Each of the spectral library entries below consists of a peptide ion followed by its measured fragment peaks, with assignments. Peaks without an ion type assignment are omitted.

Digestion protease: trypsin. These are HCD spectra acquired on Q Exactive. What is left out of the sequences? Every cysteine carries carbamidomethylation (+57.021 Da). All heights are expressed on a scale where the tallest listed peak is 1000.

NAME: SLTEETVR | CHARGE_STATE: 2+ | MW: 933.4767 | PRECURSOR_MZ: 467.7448
72.08 172 [Imm-V]
74.06 156 [Imm-T]
84.04 56 [Imm-E-H2O]
86.10 348 [Imm-L/I]
102.06 31 [Imm-E]
173.13 1000 [a2]
175.12 152 [y1]
201.12 260 [b2]
203.10 68 [int TE-CO]
213.09 28 [int TE-H2O]
231.10 75 [int TE]
274.19 46 [y2]
302.17 18 [b3]
358.68 60 [y6-H2O++]
367.69 29 [y6++]
375.24 208 [y3]
415.23 39 [y7-H2O++]
458.74 173 [parent-H2O++]
504.28 240 [y4]
633.32 219 [y5]
734.37 542 [y6]
//
Confidence: confident, 99%

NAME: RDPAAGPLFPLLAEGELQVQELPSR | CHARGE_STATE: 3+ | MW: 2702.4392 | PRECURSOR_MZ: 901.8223
228.13 192 [y4-NH3++]
341.22 212 [int LQV]
359.20 1000 [y3]
472.29 271 [y4]
511.77 176 [b10++]
601.33 180 [y5]
729.39 407 [y6]
778.42 275 [b8]
828.46 350 [y7]
925.49 696 [b9]
956.51 369 [y8]
1069.60 214 [y9]
1135.63 192 [b11]
1198.64 148 [y10]
1248.72 163 [b12]
1255.67 365 [y11]
1384.72 170 [y12]
1455.74 202 [y13]
//
Confidence: confident, 99%

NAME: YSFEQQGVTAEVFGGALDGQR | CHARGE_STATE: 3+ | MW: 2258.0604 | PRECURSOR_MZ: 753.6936
173.09 93 [int TA]
175.12 59 [y1]
201.09 79 [int AE]
201.12 27 [int VT]
205.10 49 [int FG]
223.11 29 [a2]
251.10 28 [b2]
262.12 48 [int FGG]
277.12 27 [int FE]
300.15 25 [int AEV]
302.13 124 [int TAE]
333.16 25 [int FGGA]
360.20 373 [y3]
380.16 34 [b3-H2O]
401.20 29 [int VTAE]
405.18 22 [int FEQ]
460.73 75 [y9++]
475.23 198 [y4]
527.21 42 [b4]
588.31 213 [y5]
655.27 53 [b5]
659.35 100 [y6]
716.37 381 [y7]
756.36 22 [y8-NH3]
766.31 27 [b6-NH3]
773.39 1000 [y8]
783.33 77 [b6]
840.35 40 [b7]
903.43 28 [y9-NH3]
920.46 745 [y9]
939.42 153 [b8]
1019.53 154 [y10]
1022.45 69 [b9-H2O]
1040.46 53 [b9]
1093.49 42 [b10-H2O]
1111.51 60 [b10]
1148.56 61 [y11]
1219.60 22 [y12]
1222.53 43 [b11-H2O]
1223.53 53 [b11-NH3]
1240.55 190 [b11]
1320.66 20 [y13]
1339.62 47 [b12]
//
Confidence: confident, 99%